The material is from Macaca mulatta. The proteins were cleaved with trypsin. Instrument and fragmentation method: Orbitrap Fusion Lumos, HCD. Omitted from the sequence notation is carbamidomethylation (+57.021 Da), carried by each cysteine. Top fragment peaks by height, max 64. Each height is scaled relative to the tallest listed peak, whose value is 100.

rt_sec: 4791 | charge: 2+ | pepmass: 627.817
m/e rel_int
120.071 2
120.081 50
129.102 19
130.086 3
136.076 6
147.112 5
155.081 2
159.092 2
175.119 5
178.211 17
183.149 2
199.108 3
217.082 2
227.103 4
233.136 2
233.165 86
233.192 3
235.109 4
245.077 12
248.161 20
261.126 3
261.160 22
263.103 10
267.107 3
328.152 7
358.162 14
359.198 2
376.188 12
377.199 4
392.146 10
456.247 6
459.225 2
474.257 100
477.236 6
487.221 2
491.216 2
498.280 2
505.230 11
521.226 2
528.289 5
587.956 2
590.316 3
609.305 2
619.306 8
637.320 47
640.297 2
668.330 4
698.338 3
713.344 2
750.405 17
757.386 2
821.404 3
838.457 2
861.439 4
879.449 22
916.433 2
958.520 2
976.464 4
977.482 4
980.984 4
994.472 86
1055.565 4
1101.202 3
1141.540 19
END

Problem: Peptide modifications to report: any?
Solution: Nope.

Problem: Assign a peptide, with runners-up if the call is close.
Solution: LFDEIYPETK (confidence 99%)

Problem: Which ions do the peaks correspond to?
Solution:
ion	m/z
y1	147.11
y2	248.16
y4	474.26
y5	637.32
y6	750.41
y7	879.45
y8	994.47
y9	1141.54
b2	261.16
b3	376.19
b4	505.23
y1-H2O	129.10
y1-NH3	130.09
y4-H2O	456.25
y7-H2O	861.44
y8-H2O	976.46
b4-H2O	487.22
a2	233.17
a4	477.24
prec-NH3^2+	619.31
internal PE-CO	199.11
internal DE-CO	217.08
internal PE	227.10
internal FD-CO	235.11
internal DE	245.08
internal YP	261.13
internal FD	263.10
internal PET	328.15
internal DEI	358.16
internal FDE	392.15
internal YPET	491.22
internal DEIY	521.23
Imm-F	120.08
Imm-Y	136.08

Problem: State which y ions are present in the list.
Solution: y1, y2, y4, y5, y6, y7, y8 and y9.

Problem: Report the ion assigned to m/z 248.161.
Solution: The signal at m/z 248.161 corresponds to y2, namely the last 2 residues (TK), charge 1+.

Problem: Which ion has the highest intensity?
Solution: m/z: 474.257 | Ion: y4 | Description: the last 4 residues (PETK), charge 1+